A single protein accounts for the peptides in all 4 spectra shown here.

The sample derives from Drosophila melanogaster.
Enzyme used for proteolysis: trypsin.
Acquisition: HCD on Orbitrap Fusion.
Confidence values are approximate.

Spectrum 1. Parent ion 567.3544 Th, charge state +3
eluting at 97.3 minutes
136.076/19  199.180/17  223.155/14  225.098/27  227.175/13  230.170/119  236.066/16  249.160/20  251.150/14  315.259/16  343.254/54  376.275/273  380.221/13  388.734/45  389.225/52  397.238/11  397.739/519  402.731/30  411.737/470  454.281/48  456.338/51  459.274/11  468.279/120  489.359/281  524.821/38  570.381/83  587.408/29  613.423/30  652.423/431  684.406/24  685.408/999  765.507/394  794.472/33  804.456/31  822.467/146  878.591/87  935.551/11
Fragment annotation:
376.275  y1
489.359  y2
652.423  y3
765.507  y4
878.591  y5
343.254  b1
456.338  b2
570.381  b3
685.408  b4
822.467  b5
411.737  b5²⁺
935.551  b6
468.279  b6²⁺
524.821  b7²⁺
804.456  b5-H2O
402.731  b5-H2O²⁺
459.274  b6-H2O²⁺
315.259  a1
794.472  a5
199.180  int(LL-CO)
223.155  int(HL-CO)
227.175  int(LL)
251.150  int(HL)
136.076  imm Y
230.170  whole tag
Call: [TMT6plex]-LLNDHLLYLK[TMT6plex]
Reliability: very high

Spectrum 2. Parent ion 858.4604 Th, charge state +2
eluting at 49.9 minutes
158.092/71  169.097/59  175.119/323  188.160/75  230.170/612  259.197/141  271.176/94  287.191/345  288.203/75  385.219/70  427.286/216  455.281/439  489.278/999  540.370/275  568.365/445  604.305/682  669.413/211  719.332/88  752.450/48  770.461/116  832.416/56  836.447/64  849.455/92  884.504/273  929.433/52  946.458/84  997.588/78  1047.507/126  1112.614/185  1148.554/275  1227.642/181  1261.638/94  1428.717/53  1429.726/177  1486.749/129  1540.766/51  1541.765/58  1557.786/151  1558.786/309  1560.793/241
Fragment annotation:
175.119  y1
288.203  y2
489.278  y4
604.305  y5
719.332  y6
832.416  y7
946.458  y8
1047.507  y9
1148.554  y10
1261.638  y11
1429.726  y13
287.191  b1
455.281  b3
568.365  b4
669.413  b5
770.461  b6
884.504  b7
997.588  b8
1112.614  b9
1227.642  b10
1428.717  b12
158.092  y1-NH3
271.176  y2-NH3
385.219  y3-NH3
929.433  y8-NH3
752.450  b6-H2O
259.197  a1
427.286  a3
540.370  a4
849.455  prec-H2O²⁺
169.097  int(PA)
230.170  whole tag
Call: [TMT6plex]-GPAITTNIDDSNLR
Reliability: very high

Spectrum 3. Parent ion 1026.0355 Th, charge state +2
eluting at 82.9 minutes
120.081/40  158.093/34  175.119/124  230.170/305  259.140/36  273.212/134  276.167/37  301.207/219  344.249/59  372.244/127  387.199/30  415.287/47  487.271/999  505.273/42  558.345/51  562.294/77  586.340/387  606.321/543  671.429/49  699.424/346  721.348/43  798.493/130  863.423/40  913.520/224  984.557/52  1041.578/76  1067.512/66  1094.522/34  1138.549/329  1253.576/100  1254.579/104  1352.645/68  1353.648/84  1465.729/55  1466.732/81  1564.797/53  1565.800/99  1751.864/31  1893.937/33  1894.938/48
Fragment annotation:
175.119  y1
276.167  y2
505.273  y4
606.321  y5
721.348  y6
863.423  y8
1067.512  y10
1138.549  y11
1253.576  y12
1352.645  y13
1465.729  y14
1564.797  y15
301.207  b1
372.244  b2
487.271  b3
586.340  b4
699.424  b5
798.493  b6
913.520  b7
984.557  b8
1041.578  b9
158.093  y1-NH3
259.140  y2-NH3
387.199  y3-NH3
273.212  a1
344.249  a2
558.345  a4
671.429  a5
120.081  imm F
230.170  whole tag
1254.579  y12 iso1
1353.648  y13 iso1
1466.732  y14 iso1
1565.800  y15 iso1
Call: [TMT6plex]-AADVLVDAGFAADTTQTR
Reliability: very high

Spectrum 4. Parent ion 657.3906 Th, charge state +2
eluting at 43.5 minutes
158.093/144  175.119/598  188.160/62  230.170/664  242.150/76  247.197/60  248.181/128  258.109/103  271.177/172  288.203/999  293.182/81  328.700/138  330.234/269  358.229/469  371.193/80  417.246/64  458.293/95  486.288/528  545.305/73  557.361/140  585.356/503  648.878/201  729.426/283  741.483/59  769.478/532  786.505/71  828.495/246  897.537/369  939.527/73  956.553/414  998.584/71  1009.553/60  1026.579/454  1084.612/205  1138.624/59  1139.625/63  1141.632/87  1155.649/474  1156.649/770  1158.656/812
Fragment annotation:
175.119  y1
288.203  y2
417.246  y3
545.305  y4
729.426  y6
828.495  y7
956.553  y8
358.229  b1
486.288  b2
585.356  b3
769.478  b5
897.537  b6
1026.579  b7
158.093  y1-NH3
271.177  y2-NH3
939.527  y8-NH3
1009.553  b7-NH3
330.234  a1
458.293  a2
557.361  a3
741.483  a5
998.584  a7
648.878  prec-NH3²⁺
242.150  int(LQ)
258.109  int(QE)
371.193  int(LQE)
230.170  whole tag
Call: [TMT6plex]-QQVALQEIR
Reliability: very high

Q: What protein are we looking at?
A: Short stop, isoform H (shot, A1Z9J3).